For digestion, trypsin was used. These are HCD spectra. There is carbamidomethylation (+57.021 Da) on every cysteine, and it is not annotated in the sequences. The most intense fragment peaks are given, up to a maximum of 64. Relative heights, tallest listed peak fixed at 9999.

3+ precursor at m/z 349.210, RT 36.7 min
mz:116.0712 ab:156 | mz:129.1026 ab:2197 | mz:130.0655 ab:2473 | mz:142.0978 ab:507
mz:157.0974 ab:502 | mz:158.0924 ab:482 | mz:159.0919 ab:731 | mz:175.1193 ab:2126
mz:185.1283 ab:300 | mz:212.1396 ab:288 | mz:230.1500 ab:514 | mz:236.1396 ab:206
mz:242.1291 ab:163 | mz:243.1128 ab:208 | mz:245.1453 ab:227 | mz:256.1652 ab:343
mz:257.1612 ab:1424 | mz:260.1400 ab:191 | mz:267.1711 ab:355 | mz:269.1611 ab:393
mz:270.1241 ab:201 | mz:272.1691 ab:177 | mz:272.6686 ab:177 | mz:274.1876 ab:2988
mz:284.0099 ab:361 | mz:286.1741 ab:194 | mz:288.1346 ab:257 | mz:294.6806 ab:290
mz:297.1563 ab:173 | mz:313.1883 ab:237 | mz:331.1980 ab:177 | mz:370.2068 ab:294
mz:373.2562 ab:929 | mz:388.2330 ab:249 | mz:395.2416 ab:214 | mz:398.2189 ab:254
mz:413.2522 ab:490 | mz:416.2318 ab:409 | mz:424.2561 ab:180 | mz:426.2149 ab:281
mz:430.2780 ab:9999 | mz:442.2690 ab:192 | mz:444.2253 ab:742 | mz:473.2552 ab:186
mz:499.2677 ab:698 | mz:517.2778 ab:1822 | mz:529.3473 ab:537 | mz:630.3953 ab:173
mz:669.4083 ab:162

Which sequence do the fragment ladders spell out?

The neutral mass of the precursor (m/z 349.210, 3+) is 1044.608 Da.

In the y series, reading runs from the C-terminus and begins at water plus a proton (19.018):
y1 175.1193: +156.1015 = R
y2 274.1876: +99.0683 = V
y3 373.2562: +99.0686 = V
y4 430.2780: +57.0218 = G
y5 529.3473: +99.0693 = V
y6 630.3953: +101.0480 = T
The whole peptide (MH+) lies 415.22 above the last y ion, matching a stretch that the mass alone does not identify

Start at 1.007 (a proton) and follow the b series from the N-terminus:
b2 230.1500: +229.1427 = a gap that fits K + T (order open)
b3 416.2318: +186.0818 = W
b4 517.2778: +101.0460 = T

These steps get as far as [229.1427 Da]WTVGVVR, leaving the gaps open.

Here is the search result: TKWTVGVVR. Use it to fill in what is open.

229.1427 Da is TK, whose residues add up to 229.143.
Calculated mass 1044.608 Da; observed 1044.608 Da.

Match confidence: 98%
Peak annotations: y1 175.12 | y2 274.19 | y3 373.26 | y4 430.28 | y5 529.35 | y6 630.40 | b2 230.15 | b3 416.23 | b4 517.28 | y1-NH3 158.09 | y2-NH3 257.16 | y4-NH3 413.25 | b2-H2O 212.14 | b3-H2O 398.22 | b4-H2O 499.27 | a3 388.23 | VG-CO internal 129.10 | VG internal 157.10 | VGV internal 256.17 | WT-CO internal 260.14 | WT-H2O internal 270.12 | WT internal 288.13 | WTVG internal 444.23 | imm(W) 159.09